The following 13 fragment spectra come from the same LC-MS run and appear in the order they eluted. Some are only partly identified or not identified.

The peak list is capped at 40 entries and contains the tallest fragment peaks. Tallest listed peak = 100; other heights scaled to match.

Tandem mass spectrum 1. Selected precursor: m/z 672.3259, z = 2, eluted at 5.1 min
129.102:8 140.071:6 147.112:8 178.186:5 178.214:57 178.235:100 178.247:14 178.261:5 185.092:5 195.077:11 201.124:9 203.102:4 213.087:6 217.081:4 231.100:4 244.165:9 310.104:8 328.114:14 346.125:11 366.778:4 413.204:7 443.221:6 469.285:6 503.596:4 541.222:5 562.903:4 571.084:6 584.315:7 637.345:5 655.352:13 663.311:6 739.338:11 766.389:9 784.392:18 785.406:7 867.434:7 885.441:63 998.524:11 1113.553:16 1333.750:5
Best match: ETDITEADH[+57.0215]KK [low]; else ETDITEADHK[+57.0215]K [very low]
Ion assignments (top candidate):
129.102 8 y1-H2O+
140.071 6 unassigned
147.112 8 y1+
178.186 5 unassigned
178.214 57 unassigned
178.235 100 unassigned
178.247 14 unassigned
178.261 5 unassigned
185.092 5 unassigned
195.077 11 unassigned
201.124 9 unassigned
203.102 4 a2+
213.087 6 b2-H2O+
217.081 4 internal TD
231.100 4 b2+
244.165 9 unassigned
310.104 8 unassigned
328.114 14 b3-H2O+
346.125 11 b3+
366.778 4 unassigned
413.204 7 unassigned
443.221 6 y7++
469.285 6 y3+
503.596 4 unassigned
541.222 5 unassigned
562.903 4 unassigned
571.084 6 unassigned
584.315 7 y4+
637.345 5 y5-H2O+
655.352 13 y5+
663.311 6 precursor-H2O++
739.338 11 unassigned
766.389 9 y6-H2O+
784.392 18 y6+
785.406 7 unassigned
867.434 7 y7-H2O+
885.441 63 y7+
998.524 11 y8+
1113.553 16 y9+
1333.750 5 unassigned

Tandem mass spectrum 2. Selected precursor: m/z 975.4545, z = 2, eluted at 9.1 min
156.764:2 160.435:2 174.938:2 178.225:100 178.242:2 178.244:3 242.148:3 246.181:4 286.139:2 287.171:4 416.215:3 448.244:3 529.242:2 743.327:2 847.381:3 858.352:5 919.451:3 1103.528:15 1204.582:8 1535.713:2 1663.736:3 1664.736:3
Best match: [+57.0215]-TKEDSQTPSSQQQSDVK [very low]; else TK[+57.0215]EDSQTPSSQQQSDVK [very low]
Ion assignments (top candidate):
156.764 2 unassigned
160.435 2 unassigned
174.938 2 unassigned
178.225 100 unassigned
178.242 2 unassigned
178.244 3 unassigned
242.148 3 unassigned
246.181 4 y2+
286.139 2 internal TPS
287.171 4 b2+
416.215 3 b3+
448.244 3 y4+
529.242 2 unassigned
743.327 2 b13-NH3++
847.381 3 b7+
858.352 5 unassigned
919.451 3 y8+
1103.528 15 y10+
1204.582 8 y11+
1535.713 2 unassigned
1663.736 3 y15+
1664.736 3 y15+ 13C

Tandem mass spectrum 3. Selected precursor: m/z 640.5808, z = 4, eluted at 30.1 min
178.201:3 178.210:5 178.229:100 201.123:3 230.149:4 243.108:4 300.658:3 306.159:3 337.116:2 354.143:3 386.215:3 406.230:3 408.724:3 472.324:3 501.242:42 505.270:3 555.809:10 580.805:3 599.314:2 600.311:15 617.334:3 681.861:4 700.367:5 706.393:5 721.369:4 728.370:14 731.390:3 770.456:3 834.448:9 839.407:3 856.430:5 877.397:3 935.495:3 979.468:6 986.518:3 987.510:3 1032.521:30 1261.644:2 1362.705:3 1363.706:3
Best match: RAASDVQQNQVTTKPS[+27.9949]VSVESTAK [moderate]
Ion assignments:
178.201 3 unassigned
178.210 5 unassigned
178.229 100 unassigned
201.123 3 y2-NH3+
230.149 4 internal TK
243.108 4 internal QN
300.658 3 b6++
306.159 3 unassigned
337.116 2 unassigned
354.143 3 unassigned
386.215 3 b4+
406.230 3 y4+
408.724 3 unassigned
472.324 3 unassigned
501.242 42 b5+
505.270 3 unassigned
555.809 10 unassigned
580.805 3 y11++
599.314 2 unassigned
600.311 15 b6+
617.334 3 unassigned
681.861 4 y13++
700.367 5 unassigned
706.393 5 unassigned
721.369 4 y7+
728.370 14 b7+
731.390 3 y14++
770.456 3 unassigned
834.448 9 unassigned
839.407 3 b8-NH3+
856.430 5 b8+
877.397 3 unassigned
935.495 3 unassigned
979.468 6 unassigned
986.518 3 unassigned
987.510 3 unassigned
1032.521 30 y10+
1261.644 2 y12+
1362.705 3 y13+
1363.706 3 y13+ 13C

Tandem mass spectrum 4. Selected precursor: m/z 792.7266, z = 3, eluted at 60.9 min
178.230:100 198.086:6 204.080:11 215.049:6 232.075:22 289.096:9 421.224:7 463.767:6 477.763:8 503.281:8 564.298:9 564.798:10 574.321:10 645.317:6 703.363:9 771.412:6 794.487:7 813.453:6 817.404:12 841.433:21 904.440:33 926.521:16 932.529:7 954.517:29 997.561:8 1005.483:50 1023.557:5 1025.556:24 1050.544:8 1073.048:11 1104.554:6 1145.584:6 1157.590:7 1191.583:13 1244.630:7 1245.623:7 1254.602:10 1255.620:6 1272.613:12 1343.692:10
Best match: AC[+57.0215]GVTRPVIAC[+57.0215]SVTSNEAS[+27.9949]QLK [high]
Ion assignments:
178.230 100 unassigned
198.086 6 unassigned
204.080 11 a2+
215.049 6 unassigned
232.075 22 b2+
289.096 9 b3+
421.224 7 b8++
463.767 6 unassigned
477.763 8 b9++
503.281 8 y4+
564.298 9 unassigned
564.798 10 unassigned
574.321 10 y5+
645.317 6 b6+
703.363 9 y6+
771.412 6 unassigned
794.487 7 unassigned
813.453 6 unassigned
817.404 12 y7+
841.433 21 b8+
904.440 33 y8+
926.521 16 a9+
932.529 7 unassigned
954.517 29 b9+
997.561 8 a10+
1005.483 50 y9+
1023.557 5 unassigned
1025.556 24 b10+
1050.544 8 unassigned
1073.048 11 y20++
1104.554 6 y10+
1145.584 6 unassigned
1157.590 7 unassigned
1191.583 13 y11+
1244.630 7 a12+
1245.623 7 unassigned
1254.602 10 b12-H2O+
1255.620 6 unassigned
1272.613 12 b12+
1343.692 10 unassigned

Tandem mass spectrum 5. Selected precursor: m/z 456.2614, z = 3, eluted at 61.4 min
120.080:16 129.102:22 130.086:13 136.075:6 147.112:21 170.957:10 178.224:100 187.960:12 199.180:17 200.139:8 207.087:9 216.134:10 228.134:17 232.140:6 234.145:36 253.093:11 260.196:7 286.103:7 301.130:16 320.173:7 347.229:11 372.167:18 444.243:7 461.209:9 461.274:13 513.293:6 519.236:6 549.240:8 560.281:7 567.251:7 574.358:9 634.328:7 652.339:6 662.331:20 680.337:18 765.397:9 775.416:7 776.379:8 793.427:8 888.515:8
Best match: [+27.9949]-LISHGGSLLNLSK [low]; else LIS[+27.9949]HGGSLLNLSK [very low]
Ion assignments (top candidate):
120.080 16 unassigned
129.102 22 y1-H2O+
130.086 13 y1-NH3+
136.075 6 unassigned
147.112 21 y1+
170.957 10 unassigned
178.224 100 unassigned
187.960 12 unassigned
199.180 17 unassigned
200.139 8 unassigned
207.087 9 unassigned
216.134 10 y2-H2O+
228.134 17 unassigned
232.140 6 unassigned
234.145 36 y2+
253.093 11 unassigned
260.196 7 unassigned
286.103 7 unassigned
301.130 16 unassigned
320.173 7 unassigned
347.229 11 y3+
372.167 18 unassigned
444.243 7 y4-NH3+
461.209 9 unassigned
461.274 13 y4+
513.293 6 y10++
519.236 6 unassigned
549.240 8 unassigned
560.281 7 unassigned
567.251 7 unassigned
574.358 9 y5+
634.328 7 unassigned
652.339 6 a7+
662.331 20 b7-H2O+
680.337 18 b7+
765.397 9 unassigned
775.416 7 b8-H2O+
776.379 8 unassigned
793.427 8 b8+
888.515 8 y9+

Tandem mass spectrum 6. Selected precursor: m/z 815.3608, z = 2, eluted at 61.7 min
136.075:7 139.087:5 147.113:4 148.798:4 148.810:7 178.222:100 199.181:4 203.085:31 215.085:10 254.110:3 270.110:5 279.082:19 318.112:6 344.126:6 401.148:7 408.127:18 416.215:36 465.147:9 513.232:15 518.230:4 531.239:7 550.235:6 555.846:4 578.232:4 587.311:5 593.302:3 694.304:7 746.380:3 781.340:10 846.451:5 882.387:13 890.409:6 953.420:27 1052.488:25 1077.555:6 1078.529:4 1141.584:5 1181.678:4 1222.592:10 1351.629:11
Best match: M[+15.9949]MEGIVATSYS[+27.9949]PGDK [low]; else MM[+15.9949]EGIVATSYS[+27.9949]PGDK [low]
Ion assignments (top candidate):
136.075 7 imm. Y
139.087 5 unassigned
147.113 4 y1+
148.798 4 unassigned
148.810 7 unassigned
178.222 100 unassigned
199.181 4 unassigned
203.085 31 unassigned
215.085 10 b2-CH4SO+
254.110 3 unassigned
270.110 5 internal S[+27.9949]PG
279.082 19 b2+
318.112 6 internal MEG
344.126 6 b3-CH4SO+
401.148 7 b4-CH4SO+
408.127 18 b3+
416.215 36 y4+
465.147 9 b4+
513.232 15 y5-H2O+
518.230 4 y10-NH3++
531.239 7 y5+
550.235 6 a5+
555.846 4 unassigned
578.232 4 b5+
587.311 5 unassigned
593.302 3 unassigned
694.304 7 y6+
746.380 3 unassigned
781.340 10 y7+
846.451 5 unassigned
882.387 13 y8+
890.409 6 unassigned
953.420 27 y9+
1052.488 25 y10+
1077.555 6 unassigned
1078.529 4 unassigned
1141.584 5 unassigned
1181.678 4 unassigned
1222.592 10 y12+
1351.629 11 y13+

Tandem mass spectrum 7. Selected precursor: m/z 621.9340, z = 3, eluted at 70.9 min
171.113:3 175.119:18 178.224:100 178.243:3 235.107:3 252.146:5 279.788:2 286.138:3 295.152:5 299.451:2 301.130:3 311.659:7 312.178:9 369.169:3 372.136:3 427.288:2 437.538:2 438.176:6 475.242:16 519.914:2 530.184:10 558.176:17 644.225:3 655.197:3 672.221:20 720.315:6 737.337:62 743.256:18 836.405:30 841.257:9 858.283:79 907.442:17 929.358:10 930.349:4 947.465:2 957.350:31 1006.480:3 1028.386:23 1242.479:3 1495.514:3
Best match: C[+57.0215]N[-17.0265]YHNADVAVDFYHR [moderate]; else C[+57.0215]NYHN[-17.0265]ADVAVDFYHR [very low]
Ion assignments (top candidate):
171.113 3 internal VA
175.119 18 y1+
178.224 100 unassigned
178.243 3 unassigned
235.107 3 unassigned
252.146 5 unassigned
279.788 2 unassigned
286.138 3 internal ADV
295.152 5 y2-NH3+
299.451 2 unassigned
301.130 3 internal YH
311.659 7 y4++
312.178 9 y2+
369.169 3 y5++
372.136 3 b6++
427.288 2 unassigned
437.538 2 unassigned
438.176 6 internal HNAD
475.242 16 y3+
519.914 2 unassigned
530.184 10 a4+
558.176 17 b4+
644.225 3 a5+
655.197 3 b5-NH3+
672.221 20 b5+
720.315 6 y5-NH3+
737.337 62 y5+
743.256 18 b6+
836.405 30 y6+
841.257 9 b7-NH3+
858.283 79 b7+
907.442 17 y7+
929.358 10 a8+
930.349 4 unassigned
947.465 2 unassigned
957.350 31 b8+
1006.480 3 unassigned
1028.386 23 b9+
1242.479 3 b11+
1495.514 3 unassigned

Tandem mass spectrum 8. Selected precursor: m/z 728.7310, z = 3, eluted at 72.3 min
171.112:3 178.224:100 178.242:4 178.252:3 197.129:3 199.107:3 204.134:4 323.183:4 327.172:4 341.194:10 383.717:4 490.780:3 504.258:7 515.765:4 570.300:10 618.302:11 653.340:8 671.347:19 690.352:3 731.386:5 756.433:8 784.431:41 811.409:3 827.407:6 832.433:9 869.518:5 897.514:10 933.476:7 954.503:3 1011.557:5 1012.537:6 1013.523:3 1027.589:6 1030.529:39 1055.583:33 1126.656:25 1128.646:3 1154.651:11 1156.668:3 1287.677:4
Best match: RALNDTIITGVPTTINYH[+57.0215]K [low]; else RALNDTIITGVPTTINYHK[+57.0215] [very low]
Ion assignments (top candidate):
171.112 3 internal PT-CO
178.224 100 unassigned
178.242 4 unassigned
178.252 3 unassigned
197.129 3 internal VP
199.107 3 internal PT
204.134 4 unassigned
323.183 4 y2-H2O+
327.172 4 b6-H2O++
341.194 10 y2+
383.717 4 b7-H2O++
490.780 3 b9-H2O++
504.258 7 y3+
515.765 4 y8++
570.300 10 b5+
618.302 11 y4+
653.340 8 b6-H2O+
671.347 19 b6+
690.352 3 unassigned
731.386 5 y5+
756.433 8 a7+
784.431 41 b7+
811.409 3 unassigned
827.407 6 unassigned
832.433 9 y6+
869.518 5 a8+
897.514 10 b8+
933.476 7 y7+
954.503 3 unassigned
1011.557 5 unassigned
1012.537 6 unassigned
1013.523 3 unassigned
1027.589 6 a10+
1030.529 39 y8+
1055.583 33 b10+
1126.656 25 a11+
1128.646 3 unassigned
1154.651 11 b11+
1156.668 3 unassigned
1287.677 4 y11+

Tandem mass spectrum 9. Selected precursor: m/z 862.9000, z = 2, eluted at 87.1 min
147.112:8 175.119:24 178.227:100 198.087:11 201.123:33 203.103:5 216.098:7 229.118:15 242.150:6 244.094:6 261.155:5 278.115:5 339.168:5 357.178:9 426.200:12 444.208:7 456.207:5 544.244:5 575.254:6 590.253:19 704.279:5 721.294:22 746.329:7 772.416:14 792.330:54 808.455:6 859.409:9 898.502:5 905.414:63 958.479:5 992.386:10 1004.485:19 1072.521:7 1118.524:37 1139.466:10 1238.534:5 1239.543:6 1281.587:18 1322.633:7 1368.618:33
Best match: DLQSYNVIAMGS[+27.9949]QDR [high]
Ion assignments:
147.112 8 unassigned
175.119 24 y1+
178.227 100 unassigned
198.087 11 internal QS-H2O
201.123 33 a2+
203.103 5 unassigned
216.098 7 internal QS
229.118 15 b2+
242.150 6 internal LQ
244.094 6 internal S[+27.9949]Q
261.155 5 unassigned
278.115 5 internal YN
339.168 5 b3-H2O+
357.178 9 b3+
426.200 12 b4-H2O+
444.208 7 b4+
456.207 5 unassigned
544.244 5 unassigned
575.254 6 unassigned
590.253 19 y5+
704.279 5 unassigned
721.294 22 y6+
746.329 7 unassigned
772.416 14 unassigned
792.330 54 y7+
808.455 6 unassigned
859.409 9 unassigned
898.502 5 unassigned
905.414 63 y8+
958.479 5 unassigned
992.386 10 unassigned
1004.485 19 unassigned
1072.521 7 unassigned
1118.524 37 y10+
1139.466 10 unassigned
1238.534 5 unassigned
1239.543 6 unassigned
1281.587 18 y11+
1322.633 7 unassigned
1368.618 33 y12+

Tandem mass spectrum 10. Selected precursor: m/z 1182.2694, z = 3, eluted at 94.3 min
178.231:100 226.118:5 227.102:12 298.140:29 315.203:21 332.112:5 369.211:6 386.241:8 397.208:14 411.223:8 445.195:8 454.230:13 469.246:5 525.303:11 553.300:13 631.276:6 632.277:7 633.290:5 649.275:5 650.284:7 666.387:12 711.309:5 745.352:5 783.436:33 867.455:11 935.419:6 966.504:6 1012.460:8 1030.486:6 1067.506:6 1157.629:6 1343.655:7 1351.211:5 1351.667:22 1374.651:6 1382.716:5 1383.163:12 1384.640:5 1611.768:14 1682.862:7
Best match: IIPEAVGVPQQENNIM[+15.9949]INGESHNFLPASAAAPAK with an M+1 precursor [low]
Ion assignments:
178.231 100 unassigned
226.118 5 unassigned
227.102 12 unassigned
298.140 29 unassigned
315.203 21 y3+
332.112 5 unassigned
369.211 6 y4-NH3+
386.241 8 y4+
397.208 14 unassigned
411.223 8 unassigned
445.195 8 unassigned
454.230 13 unassigned
469.246 5 unassigned
525.303 11 unassigned
553.300 13 unassigned
631.276 6 unassigned
632.277 7 unassigned
633.290 5 unassigned
649.275 5 unassigned
650.284 7 unassigned
666.387 12 unassigned
711.309 5 unassigned
745.352 5 unassigned
783.436 33 y9+
867.455 11 unassigned
935.419 6 unassigned
966.504 6 unassigned
1012.460 8 unassigned
1030.486 6 unassigned
1067.506 6 unassigned
1157.629 6 y12+
1343.655 7 unassigned
1351.211 5 unassigned
1351.667 22 unassigned
1374.651 6 y26-NH3++
1382.716 5 unassigned
1383.163 12 y26++
1384.640 5 unassigned
1611.768 14 unassigned
1682.862 7 unassigned

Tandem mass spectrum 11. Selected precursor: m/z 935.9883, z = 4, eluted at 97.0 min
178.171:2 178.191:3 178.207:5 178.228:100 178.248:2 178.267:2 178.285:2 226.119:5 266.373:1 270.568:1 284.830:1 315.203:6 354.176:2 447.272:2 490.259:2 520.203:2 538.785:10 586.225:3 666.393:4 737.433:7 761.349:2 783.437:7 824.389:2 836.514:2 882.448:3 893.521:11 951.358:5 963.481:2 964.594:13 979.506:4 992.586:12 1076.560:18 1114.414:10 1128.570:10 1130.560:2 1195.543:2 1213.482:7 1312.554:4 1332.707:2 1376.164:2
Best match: [+57.0215]-RIIPEAVGVPQQENNIMINGESHNFLPASAAAPAK [very low]
Ion assignments:
178.171 2 unassigned
178.191 3 unassigned
178.207 5 unassigned
178.228 100 unassigned
178.248 2 unassigned
178.267 2 unassigned
178.285 2 unassigned
226.119 5 unassigned
266.373 1 unassigned
270.568 1 unassigned
284.830 1 unassigned
315.203 6 y3+
354.176 2 unassigned
447.272 2 unassigned
490.259 2 unassigned
520.203 2 unassigned
538.785 10 unassigned
586.225 3 unassigned
666.393 4 b5+
737.433 7 b6+
761.349 2 unassigned
783.437 7 y9+
824.389 2 unassigned
836.514 2 unassigned
882.448 3 unassigned
893.521 11 b8+
951.358 5 unassigned
963.481 2 y19++
964.594 13 a9+
979.506 4 unassigned
992.586 12 b9+
1076.560 18 unassigned
1114.414 10 unassigned
1128.570 10 unassigned
1130.560 2 unassigned
1195.543 2 unassigned
1213.482 7 unassigned
1312.554 4 unassigned
1332.707 2 unassigned
1376.164 2 unassigned

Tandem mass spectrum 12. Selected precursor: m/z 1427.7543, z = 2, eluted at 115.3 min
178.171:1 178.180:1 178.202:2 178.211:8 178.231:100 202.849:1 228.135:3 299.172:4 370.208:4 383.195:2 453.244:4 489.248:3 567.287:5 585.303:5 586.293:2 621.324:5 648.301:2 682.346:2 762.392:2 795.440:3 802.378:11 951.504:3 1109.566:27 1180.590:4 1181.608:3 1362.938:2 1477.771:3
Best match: [+57.0215]-IGAATNPIPVADISPTVAPPIPSEPMNK [low]
Ion assignments:
178.171 1 unassigned
178.180 1 unassigned
178.202 2 unassigned
178.211 8 unassigned
178.231 100 unassigned
202.849 1 unassigned
228.135 3 b2+
299.172 4 b3+
370.208 4 b4+
383.195 2 internal PVAD
453.244 4 b5-H2O+
489.248 3 y4+
567.287 5 b6-H2O+
585.303 5 b6+
586.293 2 unassigned
621.324 5 internal PPIPSE
648.301 2 unassigned
682.346 2 b7+
762.392 2 unassigned
795.440 3 b8+
802.378 11 y7+
951.504 3 unassigned
1109.566 27 y10+
1180.590 4 y11+
1181.608 3 unassigned
1362.938 2 unassigned
1477.771 3 y14+

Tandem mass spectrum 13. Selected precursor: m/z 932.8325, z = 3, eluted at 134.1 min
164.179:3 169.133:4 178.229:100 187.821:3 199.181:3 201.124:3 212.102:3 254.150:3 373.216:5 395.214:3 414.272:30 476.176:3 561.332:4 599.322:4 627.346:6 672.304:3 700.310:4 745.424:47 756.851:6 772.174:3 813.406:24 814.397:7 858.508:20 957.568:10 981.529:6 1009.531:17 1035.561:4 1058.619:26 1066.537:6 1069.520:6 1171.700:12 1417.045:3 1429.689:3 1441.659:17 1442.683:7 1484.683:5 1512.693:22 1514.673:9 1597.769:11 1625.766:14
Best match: ILREDGEPVGYN[-17.0265]DALITVLPSFPGIK [moderate]
Ion assignments:
164.179 3 unassigned
169.133 4 unassigned
178.229 100 unassigned
187.821 3 unassigned
199.181 3 a2+
201.124 3 internal TV
212.102 3 unassigned
254.150 3 internal PVG
373.216 5 y7++
395.214 3 unassigned
414.272 30 y4+
476.176 3 unassigned
561.332 4 y5+
599.322 4 internal PSFPGI
627.346 6 b5+
672.304 3 unassigned
700.310 4 unassigned
745.424 47 y7+
756.851 6 b14++
772.174 3 unassigned
813.406 24 b7+
814.397 7 unassigned
858.508 20 y8+
957.568 10 y9+
981.529 6 a9+
1009.531 17 b9+
1035.561 4 unassigned
1058.619 26 y10+
1066.537 6 b10+
1069.520 6 unassigned
1171.700 12 y11+
1417.045 3 unassigned
1429.689 3 unassigned
1441.659 17 b13+
1442.683 7 unassigned
1484.683 5 unassigned
1512.693 22 b14+
1514.673 9 unassigned
1597.769 11 unassigned
1625.766 14 b15+

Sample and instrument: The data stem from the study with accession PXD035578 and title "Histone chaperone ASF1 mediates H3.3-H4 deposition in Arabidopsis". This sample is of Arabidopsis thaliana origin. The study asks whether the Arabidopsis histone chaperone ASF1 works with the HIRA (H3.3) or CAF-1 (H3.1) deposition pathway. Immunoprecipitation-mass spectrometry of tagged ASF1A and ASF1B from inflorescences identified interacting proteins, alongside genetic, chromatin and transcriptomic analyses of asf1 mutants. Conditions of this sample: strain: Col-0; method: IP-MS, 140 min gradient, Orbitrap. The proteins underwent trypsin digestion. Precursor fragmentation: HCD.